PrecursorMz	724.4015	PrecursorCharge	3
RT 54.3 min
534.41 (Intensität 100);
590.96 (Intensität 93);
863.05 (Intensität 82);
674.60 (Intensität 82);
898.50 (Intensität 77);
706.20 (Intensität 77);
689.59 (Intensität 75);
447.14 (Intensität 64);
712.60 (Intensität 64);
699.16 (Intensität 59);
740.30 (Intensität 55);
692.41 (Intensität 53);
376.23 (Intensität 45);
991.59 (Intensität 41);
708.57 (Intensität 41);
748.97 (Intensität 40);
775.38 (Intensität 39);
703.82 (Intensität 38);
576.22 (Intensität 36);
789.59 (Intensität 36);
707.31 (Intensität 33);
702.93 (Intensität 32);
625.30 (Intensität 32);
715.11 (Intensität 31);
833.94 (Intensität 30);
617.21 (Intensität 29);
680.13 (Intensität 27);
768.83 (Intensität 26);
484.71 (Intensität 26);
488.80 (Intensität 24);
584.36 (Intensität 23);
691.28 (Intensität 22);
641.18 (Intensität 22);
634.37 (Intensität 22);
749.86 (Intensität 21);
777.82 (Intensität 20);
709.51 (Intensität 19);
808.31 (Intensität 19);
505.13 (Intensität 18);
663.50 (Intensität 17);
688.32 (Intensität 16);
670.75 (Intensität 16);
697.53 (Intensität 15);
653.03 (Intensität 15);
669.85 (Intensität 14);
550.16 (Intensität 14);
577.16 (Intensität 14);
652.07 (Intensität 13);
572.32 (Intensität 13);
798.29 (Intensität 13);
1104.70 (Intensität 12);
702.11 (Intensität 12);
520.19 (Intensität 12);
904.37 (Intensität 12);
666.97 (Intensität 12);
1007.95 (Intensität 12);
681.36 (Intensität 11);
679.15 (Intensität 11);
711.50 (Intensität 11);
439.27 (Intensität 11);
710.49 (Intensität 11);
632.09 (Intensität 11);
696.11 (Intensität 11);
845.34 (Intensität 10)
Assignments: y1 +K(tmt) at 376.23, y2 +A at 447.14, y3 +K(ac) at 617.21, y4 +G at 674.60, y5 +T at 775.38, y6 +E at 904.37, y7 +S at 991.59, y8 +I at 1104.70, b3 +(tmt)-DLN at 572.32, b5 +HV at 808.31, b6^2+ +C(cam) at 484.71, b7^2+ +V at 534.41, b8^2+ +I at 590.96, b9^2+ +S at 634.37, b10^2+ +E at 699.16, b12^2+ +TG at 777.82, b13^2+ +K(ac) at 863.05, b14^2+ +A at 898.50, b4-H2O at 691.28
Peptide matches:
* (tmt)-DLNHVC(cam)VISETGK(ac)AK(tmt): near certain, 99%
Modified residues: a TMT 6/10/11-plex tag on the N-terminus, carbamidomethylation on C6, acetylation on K13 and a TMT 6/10/11-plex tag on K15
Monoisotopic mass: 2170.1822 Da
Mass error: +0.2 ppm
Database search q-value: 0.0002
Protein: Hypoxanthine-guanine phosphoribosyltransferase (HPRT1, P00492)
Protein positions: 201-215
Observed mass: 2170.183 Da
Residues whose order the peaks leave open: D1-N3, H4-V5

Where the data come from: The sample comes from Homo sapiens. Paired high grade serous ovarian cancer cell lines taken from three patients before and after acquiring platinum resistance were treated with carboplatin (8 and 24 hours) or vehicle, in biological triplicate, and profiled by multiomics to find pathways linked to resistance. These runs are the acetylome of the cell lines, multiplexed as six TMT-10plex groups, each with a pooled bridge channel. Recorded for this sample: material: cells; health: high grade serous ovarian cancer; extract: acetyl-lysine peptide enrichment (acetylome); multiplexed conditions: cell line pairs (platinum-sensitive and resistant), carboplatin 8 h, 24 h or vehicle, plus bridge channel. Digested with trypsin. Spectra were recorded on Orbitrap Fusion using CID fragmentation. Fragment tolerance: 0.5 m/z.